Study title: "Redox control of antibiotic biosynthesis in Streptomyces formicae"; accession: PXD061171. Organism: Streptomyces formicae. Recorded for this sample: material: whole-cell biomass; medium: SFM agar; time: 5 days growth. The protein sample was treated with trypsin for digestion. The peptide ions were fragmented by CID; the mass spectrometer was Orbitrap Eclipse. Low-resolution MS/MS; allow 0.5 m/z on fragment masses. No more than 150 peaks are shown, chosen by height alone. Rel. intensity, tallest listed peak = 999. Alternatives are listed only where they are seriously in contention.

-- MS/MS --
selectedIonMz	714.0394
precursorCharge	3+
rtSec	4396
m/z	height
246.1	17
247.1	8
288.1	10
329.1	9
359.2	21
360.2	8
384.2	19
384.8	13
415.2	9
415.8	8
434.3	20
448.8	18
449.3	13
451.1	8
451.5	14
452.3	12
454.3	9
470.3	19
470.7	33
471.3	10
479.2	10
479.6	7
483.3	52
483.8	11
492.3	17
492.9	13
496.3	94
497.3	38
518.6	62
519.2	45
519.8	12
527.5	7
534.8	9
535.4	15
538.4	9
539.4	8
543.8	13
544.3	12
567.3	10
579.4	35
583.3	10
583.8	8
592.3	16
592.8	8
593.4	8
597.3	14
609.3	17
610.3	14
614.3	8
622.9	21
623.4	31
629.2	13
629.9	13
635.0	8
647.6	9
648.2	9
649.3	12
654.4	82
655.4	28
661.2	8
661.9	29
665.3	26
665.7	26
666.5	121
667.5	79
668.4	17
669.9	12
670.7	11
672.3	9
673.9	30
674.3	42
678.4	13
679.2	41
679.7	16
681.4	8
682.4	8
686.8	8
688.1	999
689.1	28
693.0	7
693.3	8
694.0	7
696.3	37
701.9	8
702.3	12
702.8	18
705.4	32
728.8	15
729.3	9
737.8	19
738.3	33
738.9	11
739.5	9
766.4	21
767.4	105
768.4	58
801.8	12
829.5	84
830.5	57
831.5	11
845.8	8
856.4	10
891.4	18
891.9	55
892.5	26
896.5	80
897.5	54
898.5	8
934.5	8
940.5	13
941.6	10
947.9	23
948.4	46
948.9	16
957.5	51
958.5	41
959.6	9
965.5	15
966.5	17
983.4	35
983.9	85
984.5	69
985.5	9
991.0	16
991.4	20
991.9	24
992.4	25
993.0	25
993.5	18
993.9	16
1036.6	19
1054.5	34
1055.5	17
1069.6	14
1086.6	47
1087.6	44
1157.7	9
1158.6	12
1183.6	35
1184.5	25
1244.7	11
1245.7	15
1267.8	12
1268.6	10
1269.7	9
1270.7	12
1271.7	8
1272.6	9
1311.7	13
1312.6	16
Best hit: [+304.2071]-EYGIESAEQYGIHLAR - 99%
Elemental formula: C89[13C]7H147N23[15N]2O30
Explained intensity: 27%
Bonds covered: 13 of 15
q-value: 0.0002
Protein match: Uricase (KY5_6544, A0A291QJ10)
Location: 70-85
Measured neutral mass: 2139.096 Da
Residues the ladder does not order: Y2-G3, S6-A7
Ions assigned: 359.2 = y3, 434.3 = b1, 496.3 = y4, 497.3 = y4 iso1, 622.9 = y11 2+, 654.4 = b3, 655.4 = b3 iso1, 666.5 = y6, 766.4 = b11 2+, 767.4 = b4, 768.4 = b4 iso1, 829.5 = y7, 830.5 = y7 iso1, 896.5 = b5, 897.5 = b5 iso1, 947.9 = b14 2+, 957.5 = y8, 983.9 = b15 2+, 1054.5 = b7, 1055.5 = b7 iso1, 1086.6 = y9, 1183.6 = b8, 1184.5 = b8 iso1